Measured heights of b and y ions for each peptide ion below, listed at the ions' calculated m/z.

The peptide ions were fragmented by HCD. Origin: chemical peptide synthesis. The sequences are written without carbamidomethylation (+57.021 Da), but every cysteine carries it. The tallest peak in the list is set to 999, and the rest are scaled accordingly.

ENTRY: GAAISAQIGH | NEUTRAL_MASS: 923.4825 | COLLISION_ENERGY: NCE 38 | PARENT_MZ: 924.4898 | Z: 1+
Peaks
129.066:180 b2, 156.077:919 y1, 200.103:809 b3, 213.098:999 y2,
313.187:190 b4, 326.182:310 y3, 400.219:200 b5, 454.241:30 y4,
471.256:150 b6, 525.278:60 y5, 599.315:40 b7, 612.310:50 y6

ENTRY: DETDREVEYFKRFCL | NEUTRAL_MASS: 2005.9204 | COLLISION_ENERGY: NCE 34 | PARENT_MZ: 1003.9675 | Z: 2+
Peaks
245.077:200 b2, 292.133:110 y2, 595.302:130 y4, 617.253:100 b5,
723.397:120 y5, 746.295:100 b6, 773.895:799 y11(2+), 784.871:200 b12(2+),
845.364:70 b7, 870.465:120 y6, 881.933:390 y13(2+), 946.454:999 y14(2+),
974.406:350 b8, 1033.529:260 y7, 1137.469:120 b9, 1162.571:160 y8,
1261.640:120 y9, 1284.538:70 b10

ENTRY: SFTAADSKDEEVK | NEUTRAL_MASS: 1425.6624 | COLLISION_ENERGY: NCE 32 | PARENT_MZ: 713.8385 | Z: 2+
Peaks
147.113:649 y1, 235.108:939 b2, 246.181:579 y2, 336.155:579 b3,
407.193:70 b4, 417.714:80 y7(2+), 475.227:120 y8(2+), 504.266:240 y4,
510.746:220 y9(2+), 546.264:320 y10(2+), 596.788:889 y11(2+), 619.293:270 y5,
670.322:140 y12(2+), 747.388:150 y6, 834.420:549 y7, 923.411:190 b9,
949.447:759 y8, 1020.484:999 y9, 1091.521:679 y10, 1181.496:260 b11,
1192.569:709 y11, 1280.564:100 b12

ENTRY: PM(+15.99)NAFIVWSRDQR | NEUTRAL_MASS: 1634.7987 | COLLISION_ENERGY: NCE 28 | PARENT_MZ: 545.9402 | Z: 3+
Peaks
175.119:87 y1, 245.095:261 b2, 303.178:999 y2, 359.138:43 b3,
430.175:87 b4, 530.288:87 y8(2+), 603.823:217 y9(2+), 639.341:174 y10(2+),
667.322:652 b11(2+), 696.363:825 y11(2+), 769.880:348 y12(2+)

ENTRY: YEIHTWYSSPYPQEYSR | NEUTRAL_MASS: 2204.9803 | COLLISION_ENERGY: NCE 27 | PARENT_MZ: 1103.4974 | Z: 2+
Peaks
293.113:166 b2, 425.214:166 y3, 543.256:583 b4, 644.304:749 b5,
779.368:749 y6, 830.383:416 b6, 900.902:999 y14(2+), 957.444:583 y15(2+),
993.446:416 b7, 1039.484:916 y8, 1080.479:166 b8, 1126.516:583 y9,
1167.510:166 b9, 1213.548:916 y10, 1376.612:999 y11, 1427.627:250 b11,
1562.691:916 y12, 1663.739:749 y13

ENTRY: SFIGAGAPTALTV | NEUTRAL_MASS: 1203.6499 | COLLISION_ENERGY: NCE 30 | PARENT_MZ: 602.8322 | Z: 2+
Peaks
118.086:180 y1, 219.134:999 y2, 235.108:689 b2, 332.218:20 y3,
348.192:140 b3, 405.213:60 b4, 476.250:40 b5, 533.272:30 b6,
601.356:310 y6, 604.309:190 b7, 802.409:50 b9, 857.473:50 y10,
873.446:230 b10, 986.531:80 b11

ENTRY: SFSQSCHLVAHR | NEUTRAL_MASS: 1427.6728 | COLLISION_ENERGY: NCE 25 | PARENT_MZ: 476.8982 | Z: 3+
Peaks
175.119:20 y1, 235.108:100 b2, 383.215:40 y3, 446.732:20 y7(2+),
482.283:40 y4, 490.248:110 y8(2+), 554.277:60 y9(2+), 595.367:20 y5,
597.793:999 y10(2+), 671.328:40 y11(2+), 732.426:10 y6, 979.489:20 y8

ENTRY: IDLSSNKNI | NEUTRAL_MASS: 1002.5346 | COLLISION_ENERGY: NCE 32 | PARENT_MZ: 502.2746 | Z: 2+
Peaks
132.102:100 y1, 229.118:999 b2, 246.145:70 y2, 342.202:80 b3,
374.240:190 y3, 388.219:20 y7(2+), 429.234:40 b4, 488.283:100 y4,
575.315:240 y5, 630.309:20 b6, 662.347:529 y6, 758.404:180 b7,
775.431:380 y7, 872.447:150 b8, 890.458:430 y8

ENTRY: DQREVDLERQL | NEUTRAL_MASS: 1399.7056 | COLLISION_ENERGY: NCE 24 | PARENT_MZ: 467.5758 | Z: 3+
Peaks
132.102:140 y1, 244.093:80 b2, 260.160:20 y2, 265.122:170 b4(2+),
273.156:20 y4(2+), 314.656:130 b5(2+), 329.698:280 y5(2+), 372.170:490 b6(2+),
387.211:60 y6(2+), 400.194:40 b3, 416.262:390 y3, 428.712:110 b7(2+),
436.745:20 y7(2+), 493.233:20 b8(2+), 529.237:360 b4, 545.304:999 y4,
571.283:90 b9(2+), 579.317:360 y9(2+), 628.305:290 b5, 635.313:380 b10(2+),
643.347:20 y10(2+), 658.388:470 y5, 743.332:649 b6, 773.415:559 y6,
856.416:100 b7, 872.484:20 y7

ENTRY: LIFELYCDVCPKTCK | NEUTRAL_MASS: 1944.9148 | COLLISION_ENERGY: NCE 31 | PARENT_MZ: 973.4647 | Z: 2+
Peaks
147.113:140 y1, 227.175:559 b2, 307.143:240 y2, 374.244:210 b3,
408.191:300 y3, 503.286:669 b4, 616.370:150 b5, 633.339:999 y5,
722.325:150 y11(2+), 786.846:110 y12(2+), 793.370:390 y6, 860.381:380 y13(2+),
892.438:250 y7, 1007.465:300 y8, 1167.495:659 y9, 1330.559:669 y10,
1443.643:310 y11, 1572.686:130 y12, 1719.754:180 y13

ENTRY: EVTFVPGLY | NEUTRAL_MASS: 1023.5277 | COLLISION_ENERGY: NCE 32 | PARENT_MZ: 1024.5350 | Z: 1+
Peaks
182.081:50 y1, 229.118:130 b2, 295.165:150 y2, 330.166:210 b3,
352.187:50 y3, 449.239:999 y4, 477.234:270 b4, 548.308:110 y5,
576.303:40 b5

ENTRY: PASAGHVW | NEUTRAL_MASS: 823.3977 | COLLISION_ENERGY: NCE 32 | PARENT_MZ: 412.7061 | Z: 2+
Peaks
169.097:450 b2, 205.097:599 y1, 256.129:130 b3, 261.127:979 b6(2+),
304.166:200 y2, 384.188:250 b5, 441.224:130 y3, 498.246:130 y4,
521.247:999 b6, 569.283:90 y5, 656.315:290 y6, 727.352:340 y7